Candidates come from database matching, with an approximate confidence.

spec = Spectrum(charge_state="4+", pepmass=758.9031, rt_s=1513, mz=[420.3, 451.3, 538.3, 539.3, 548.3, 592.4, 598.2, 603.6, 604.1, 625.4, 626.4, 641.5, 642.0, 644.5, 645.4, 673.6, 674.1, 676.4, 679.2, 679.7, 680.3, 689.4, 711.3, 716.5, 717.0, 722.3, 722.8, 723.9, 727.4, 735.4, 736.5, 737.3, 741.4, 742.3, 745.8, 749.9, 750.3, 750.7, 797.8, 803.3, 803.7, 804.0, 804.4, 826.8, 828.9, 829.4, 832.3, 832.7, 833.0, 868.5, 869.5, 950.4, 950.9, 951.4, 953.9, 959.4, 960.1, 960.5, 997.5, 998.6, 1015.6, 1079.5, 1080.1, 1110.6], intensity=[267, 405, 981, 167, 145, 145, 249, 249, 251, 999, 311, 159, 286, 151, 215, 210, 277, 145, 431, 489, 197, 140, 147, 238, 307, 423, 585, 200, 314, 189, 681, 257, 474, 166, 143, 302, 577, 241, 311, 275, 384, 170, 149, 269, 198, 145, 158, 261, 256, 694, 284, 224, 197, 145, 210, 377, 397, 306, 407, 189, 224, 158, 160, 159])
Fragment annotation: y1 (451.3) | y2 (538.3) | y3 (625.4) | y5 (868.5) | y6 (997.5) | y7 (1110.6) | y9 2+ (828.9) | y11 2+ (950.4) | y13 2+ (1079.5) | b2 (548.3) | b3 (676.4) | b15 3+ (803.7) | y4-H2O (735.4) | y2 isotope (539.3) | y3 isotope (626.4) | y5 isotope (869.5) | y6 isotope (998.6)
Proposed peptides:
* DK[TMTpro]QQAEENEK[TMTpro]NLEDQSSK[TMTpro] (prob. 99%)
Calculated mass: 3031.5880 Da | Precursor error: -1.5 ppm | Intensity explained: 32% | Cleavages seen: 11 of 17 | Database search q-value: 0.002 | Precursor neutral mass: 3031.583 Da | Order not shown by the fragments: D1-K2, Q4-A5, N8-E9, K10-N11, D14-Q15

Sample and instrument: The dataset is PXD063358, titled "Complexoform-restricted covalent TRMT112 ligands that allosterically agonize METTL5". The sample originates from Homo sapiens. Conditions of this sample: strain: Ramos; material: cells; extract: streptavidin enrichment of probe-labelled proteins (protein-directed ABPP); method: TMT multiplex, MS3, Orbitrap; multiplexed conditions: DMSO or competitors FWG-1A, FWG-1B, FWG-2A, FWG-2B (50 µM, 3 h) followed by alkyne probes FWG-3A, FWG-3B, FWG-4A, FWG-4B (10 µM, 1 h); fraction: 04. The peptides result from digestion with trypsin. Peptides were fragmented with CID. MS2 resolution: low (0.5 m/z tolerance).